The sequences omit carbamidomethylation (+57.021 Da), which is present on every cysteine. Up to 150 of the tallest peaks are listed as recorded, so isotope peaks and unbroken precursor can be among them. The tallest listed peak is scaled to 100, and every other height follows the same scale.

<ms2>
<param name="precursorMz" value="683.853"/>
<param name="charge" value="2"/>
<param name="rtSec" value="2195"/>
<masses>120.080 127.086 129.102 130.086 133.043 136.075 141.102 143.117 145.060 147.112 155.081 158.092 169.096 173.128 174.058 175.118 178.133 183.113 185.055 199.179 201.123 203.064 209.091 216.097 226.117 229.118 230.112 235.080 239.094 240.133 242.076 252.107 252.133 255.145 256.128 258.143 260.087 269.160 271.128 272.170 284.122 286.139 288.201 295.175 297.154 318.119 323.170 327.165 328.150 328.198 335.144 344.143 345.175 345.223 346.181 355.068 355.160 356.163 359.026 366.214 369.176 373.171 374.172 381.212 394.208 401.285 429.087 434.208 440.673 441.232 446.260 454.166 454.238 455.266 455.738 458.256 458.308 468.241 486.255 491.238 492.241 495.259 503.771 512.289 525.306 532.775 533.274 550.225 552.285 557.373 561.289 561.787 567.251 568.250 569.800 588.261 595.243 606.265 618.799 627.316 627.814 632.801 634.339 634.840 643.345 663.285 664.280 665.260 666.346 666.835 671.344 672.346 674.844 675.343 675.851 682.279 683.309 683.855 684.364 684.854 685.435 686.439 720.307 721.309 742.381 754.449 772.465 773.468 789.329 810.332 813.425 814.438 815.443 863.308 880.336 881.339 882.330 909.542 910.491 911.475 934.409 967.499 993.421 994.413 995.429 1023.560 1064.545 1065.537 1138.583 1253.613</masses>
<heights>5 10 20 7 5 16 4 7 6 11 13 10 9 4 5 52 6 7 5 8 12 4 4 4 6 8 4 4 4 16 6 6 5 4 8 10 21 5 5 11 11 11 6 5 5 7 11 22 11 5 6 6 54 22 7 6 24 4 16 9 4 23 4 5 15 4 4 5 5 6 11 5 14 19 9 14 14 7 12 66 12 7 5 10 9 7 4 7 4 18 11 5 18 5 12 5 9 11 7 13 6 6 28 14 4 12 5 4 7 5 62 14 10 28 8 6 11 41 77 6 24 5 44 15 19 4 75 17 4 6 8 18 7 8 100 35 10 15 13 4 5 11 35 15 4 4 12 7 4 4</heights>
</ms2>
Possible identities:
* LDDNHSQVLGLR (confidence 99%)
Modifications: none
Chemical formula: C57H95N19O20
Monoisotopic mass: 1365.7001 Da
Taxon: Mus musculus
Precursor neutral mass: 1365.691 Da
Stretches of unproven order: S6-Q7
Explained peaks: 158.092 y(1)-NH3, 175.118 y(1), 201.123 a(2), 229.118 b(2), 288.201 y(2), 328.198 y(3)-NH3, 344.143 b(3), 345.223 y(3), 446.260 y(8)-H2O^2, 454.166 int. DNHS, 455.266 y(8)^2, 458.308 y(4), 503.771 y(9)-NH3^2, 512.289 y(9)^2, 557.373 y(5), 561.289 y(10)-NH3^2, 561.787 y(10)-NH3^2 isotope, 567.251 a(5), 568.250 a(5) isotope, 569.800 y(10)^2, 595.243 b(5), 618.799 y(11)-NH3^2, 627.316 y(11)^2, 627.814 y(11)^2 isotope, 665.260 b(6)-NH3, 674.844 parent-H2O^2, 675.343 parent-NH3^2, 675.851 parent-NH3^2 isotope, 683.855 parent^2, 754.449 y(7)-H2O, 772.465 y(7), 773.468 y(7) isotope, 810.332 b(7), 1023.560 y(9), 1138.583 y(10), 1253.613 y(11)

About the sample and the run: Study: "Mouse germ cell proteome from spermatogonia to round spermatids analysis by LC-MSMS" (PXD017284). Sample species: Mus musculus. Conditions of this sample: material: male germ cells; fraction: fraction 1. Proteins were digested with trypsin. Acquired on Q Exactive HF with HCD.